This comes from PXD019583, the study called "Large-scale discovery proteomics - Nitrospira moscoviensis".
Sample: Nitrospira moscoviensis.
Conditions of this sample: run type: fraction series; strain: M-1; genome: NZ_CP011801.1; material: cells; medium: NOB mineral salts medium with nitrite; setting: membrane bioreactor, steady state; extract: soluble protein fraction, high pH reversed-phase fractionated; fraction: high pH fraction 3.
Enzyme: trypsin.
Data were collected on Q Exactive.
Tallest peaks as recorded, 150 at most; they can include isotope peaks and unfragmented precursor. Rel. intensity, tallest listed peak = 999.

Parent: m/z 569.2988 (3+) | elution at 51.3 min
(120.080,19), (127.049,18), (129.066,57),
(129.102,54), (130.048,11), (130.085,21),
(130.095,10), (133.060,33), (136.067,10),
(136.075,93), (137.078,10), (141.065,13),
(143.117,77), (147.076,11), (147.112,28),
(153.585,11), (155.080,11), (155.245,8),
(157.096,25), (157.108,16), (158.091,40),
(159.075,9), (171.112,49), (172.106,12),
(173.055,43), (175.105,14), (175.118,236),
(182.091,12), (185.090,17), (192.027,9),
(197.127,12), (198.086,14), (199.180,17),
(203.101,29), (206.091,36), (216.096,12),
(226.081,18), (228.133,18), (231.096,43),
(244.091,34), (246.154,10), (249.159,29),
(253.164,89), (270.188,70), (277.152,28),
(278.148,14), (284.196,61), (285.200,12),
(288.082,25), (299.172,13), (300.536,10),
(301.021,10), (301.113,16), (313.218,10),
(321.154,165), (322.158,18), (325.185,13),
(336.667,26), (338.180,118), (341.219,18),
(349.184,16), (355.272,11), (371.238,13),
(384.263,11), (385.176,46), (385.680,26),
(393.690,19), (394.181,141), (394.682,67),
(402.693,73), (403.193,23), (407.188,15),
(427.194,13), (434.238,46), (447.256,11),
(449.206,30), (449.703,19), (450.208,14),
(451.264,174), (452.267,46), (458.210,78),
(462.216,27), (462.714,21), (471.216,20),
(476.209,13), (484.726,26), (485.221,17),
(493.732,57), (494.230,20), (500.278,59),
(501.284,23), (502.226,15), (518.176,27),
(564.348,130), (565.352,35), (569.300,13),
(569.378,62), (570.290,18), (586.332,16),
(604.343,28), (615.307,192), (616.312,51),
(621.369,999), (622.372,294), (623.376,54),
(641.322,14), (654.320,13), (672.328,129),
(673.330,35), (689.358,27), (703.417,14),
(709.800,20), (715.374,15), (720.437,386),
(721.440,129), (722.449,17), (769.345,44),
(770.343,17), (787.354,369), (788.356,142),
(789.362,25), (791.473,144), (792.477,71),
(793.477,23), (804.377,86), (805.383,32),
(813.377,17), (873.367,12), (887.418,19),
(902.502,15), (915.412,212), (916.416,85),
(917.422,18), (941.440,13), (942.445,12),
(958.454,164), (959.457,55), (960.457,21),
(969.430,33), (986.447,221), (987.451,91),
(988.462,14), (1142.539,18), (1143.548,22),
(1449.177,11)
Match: LRTEDGDQAVGLIYR - 99%
Chemical formula: C73H120N22O25 | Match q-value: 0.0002 | Protein: Glutathionylspermidine synthase pre-ATP-grasp-like domain-containing protein (NITMOv2_4077, A0A0K2GHR0) | Residues: 245-259 | Residues whose order the peaks leave open: L1-R2
Ions assigned:
int. VG-28: 129.102
immonium Y: 136.075
immonium Y+i: 137.078
int. AV-28: 143.117
int. VG: 157.096
y1-18: 157.108
y1-17: 158.091
int. AV: 171.112
int. DG: 173.055
y1: 175.118
int. TE-28: 203.101
int. DQ-28: 216.096
int. AVG: 228.133
int. TE: 231.096
int. DQ: 244.091
int. IY-28: 249.159
b2-17: 253.164
b2: 270.188
int. IY: 277.152
int. GLI: 284.196
int. GLI+i: 285.200
int. DGD: 288.082
int. QAV: 299.172
int. GDQ: 301.113
y2-17: 321.154
y2-17+i: 322.158
b6^2: 336.667
y2: 338.180
int. AVGL: 341.219
b3: 371.238
b7-18^2: 385.176
b7-18^2+i: 385.680
b7^2: 394.181
b7^2+i: 394.682
y3-17: 434.238
int. GLIY: 447.256
b8-18^2: 449.206
y3: 451.264
y3+i: 452.267
b8^2: 458.210
b9-18^2: 484.726
b9^2: 493.732
b9^2+i: 494.230
b4: 500.278
b4+i: 501.284
int. RTED: 502.226
y4: 564.348
y4+i: 565.352
precursor^3: 569.300
y5-17: 604.343
b5: 615.307
b5+i: 616.312
y5: 621.369
y5+i: 622.372
y5+2i: 623.376
b6-18: 654.320
b6: 672.328
b6+i: 673.330
y6-17: 703.417
y6: 720.437
y6+i: 721.440
y6+2i: 722.449
b7-18: 769.345
b7-18+i: 770.343
b7: 787.354
b7+i: 788.356
b7+2i: 789.362
y7: 791.473
y7+i: 792.477
y7+2i: 793.477
a8: 887.418
y8-17: 902.502
b8: 915.412
b8+i: 916.416
b8+2i: 917.422
a9: 958.454
a9+i: 959.457
a9+2i: 960.457
b9-17: 969.430
b9: 986.447
b9+i: 987.451
b9+2i: 988.462
b11: 1142.539
b11+i: 1143.548